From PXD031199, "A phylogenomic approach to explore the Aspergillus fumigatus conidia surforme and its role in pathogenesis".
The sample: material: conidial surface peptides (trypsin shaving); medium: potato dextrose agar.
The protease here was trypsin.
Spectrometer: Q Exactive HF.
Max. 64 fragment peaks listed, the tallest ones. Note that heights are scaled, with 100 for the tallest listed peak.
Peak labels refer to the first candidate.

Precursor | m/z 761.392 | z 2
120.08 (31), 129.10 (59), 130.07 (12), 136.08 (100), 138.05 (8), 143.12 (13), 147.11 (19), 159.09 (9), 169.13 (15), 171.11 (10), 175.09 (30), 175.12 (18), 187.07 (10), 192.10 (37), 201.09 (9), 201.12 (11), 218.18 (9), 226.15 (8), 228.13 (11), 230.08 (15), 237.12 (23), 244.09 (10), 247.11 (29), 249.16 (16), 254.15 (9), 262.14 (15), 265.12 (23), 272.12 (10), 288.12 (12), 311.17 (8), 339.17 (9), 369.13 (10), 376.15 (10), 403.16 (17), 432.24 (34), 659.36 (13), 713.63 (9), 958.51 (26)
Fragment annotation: 147.11 -> y1 +K, 262.14 -> y2 +D, 432.24 -> y4 +GI, 659.36 -> y6 +NI, 958.51 -> y9 +GLE, 265.12 -> b2 +YT, 129.10 -> y1-H2O, 247.11 -> b2-H2O, 376.15 -> b3-H2O, 237.12 -> a2, 143.12 -> internal GL-CO, 171.11 -> internal GL, 187.07 -> internal EG, 228.13 -> internal NI, 244.09 -> internal EN, 288.12 -> internal TEG, 136.08 -> immonium Y
Call: YTEGLGLENIGIDK [90%]
PTMs: none
Share of listed intensity explained: 58%
Backbone bonds with an ion: 6 of 13
Observed mass: 1520.769 Da
Cleavage: one end was not made by the enzyme
Order not shown by the fragments: Y1-T2, E3-L5, G6-E8, N9-I10, G11-I12